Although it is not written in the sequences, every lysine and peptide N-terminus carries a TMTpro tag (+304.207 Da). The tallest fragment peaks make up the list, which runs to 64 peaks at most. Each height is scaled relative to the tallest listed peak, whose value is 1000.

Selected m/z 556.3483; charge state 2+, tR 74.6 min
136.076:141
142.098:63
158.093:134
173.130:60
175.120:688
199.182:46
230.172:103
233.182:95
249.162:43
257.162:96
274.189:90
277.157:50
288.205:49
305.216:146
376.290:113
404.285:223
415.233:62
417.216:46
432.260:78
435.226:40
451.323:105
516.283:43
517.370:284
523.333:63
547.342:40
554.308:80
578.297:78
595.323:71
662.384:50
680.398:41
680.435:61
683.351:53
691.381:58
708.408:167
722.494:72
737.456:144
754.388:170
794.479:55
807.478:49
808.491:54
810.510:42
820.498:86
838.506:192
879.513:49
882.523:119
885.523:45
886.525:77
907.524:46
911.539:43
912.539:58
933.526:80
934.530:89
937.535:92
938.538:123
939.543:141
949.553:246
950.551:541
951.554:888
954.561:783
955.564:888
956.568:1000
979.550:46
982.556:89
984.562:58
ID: VLYGTVR
Chance of being right: 0.99
Elemental formula: C45[13C]7H87N11[15N]2O13
Monoisotopic mass: 1110.6722 Da
Precursor error: +8.9 ppm
Intensity explained: 31%
Cleavages seen: 6 of 6
Protein match: 2-aminoethanethiol dioxygenase (Ado, Q6PDY2)
Protein's organism: Mus musculus
Measured neutral mass: 1110.682 Da
Order taken from the database: none
Peak identities:
immonium Y 136.076
y1-NH3 158.093
y1 175.120
y2-NH3 257.162
y2 274.189
tag ion 305.216
a1 376.290
b1 404.285
y4-NH3 415.233
y4 432.260
internal LYGT 435.226
b2 517.370
precursor-H2O++ 547.342
y5-NH3 578.297
y5 595.323
b3 680.435
y6-NH3 691.381
y6 708.408
b4 737.456
a5 810.510
b5-H2O 820.498
b5 838.506

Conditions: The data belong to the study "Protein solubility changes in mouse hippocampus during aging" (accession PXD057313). Derived from Mus musculus. Sample conditions: run type: fraction series; material: hippocampus; fraction: 8. Digestion: trypsin. Acquisition: HCD on Orbitrap Exploris 480.